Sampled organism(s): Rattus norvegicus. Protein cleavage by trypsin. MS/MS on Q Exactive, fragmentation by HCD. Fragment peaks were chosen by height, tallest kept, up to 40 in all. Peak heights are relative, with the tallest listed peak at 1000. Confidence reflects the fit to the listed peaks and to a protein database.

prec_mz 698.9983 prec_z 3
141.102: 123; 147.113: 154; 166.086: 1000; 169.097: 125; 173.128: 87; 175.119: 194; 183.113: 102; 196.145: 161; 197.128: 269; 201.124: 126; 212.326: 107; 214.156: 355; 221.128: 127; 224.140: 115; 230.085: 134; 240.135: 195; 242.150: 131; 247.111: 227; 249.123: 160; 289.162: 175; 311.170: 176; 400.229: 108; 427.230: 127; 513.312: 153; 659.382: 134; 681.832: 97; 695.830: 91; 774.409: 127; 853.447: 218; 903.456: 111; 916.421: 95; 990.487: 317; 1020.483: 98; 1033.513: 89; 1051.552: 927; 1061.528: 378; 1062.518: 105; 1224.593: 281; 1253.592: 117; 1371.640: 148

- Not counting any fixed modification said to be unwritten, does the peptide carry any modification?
  Yes, it has oxidation on M2.

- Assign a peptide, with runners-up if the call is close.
  VM(ox)QTFTFYASEDKLENR
Match confidence: 99%

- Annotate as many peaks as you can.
  175.12 -> y1+, 183.11 -> b2-CH4SO+, 247.11 -> b2+, 289.16 -> y2+, 311.17 -> b3-CH4SO+, 659.38 -> y5+, 774.41 -> y6+, 903.46 -> y7+, 916.42 -> y15-NH3++, 990.49 -> y8+, 1061.53 -> y9+, 1224.59 -> y10+, 1371.64 -> y11+

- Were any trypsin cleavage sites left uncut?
  Yes; the enzyme missed 1, after K13.

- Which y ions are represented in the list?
  y1, y2, y5, y6, y7, y8, y9, y10 and y11.

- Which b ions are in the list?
  b2.

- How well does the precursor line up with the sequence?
  The deviation from the calculated m/z of 698.9982 is +0.1 ppm.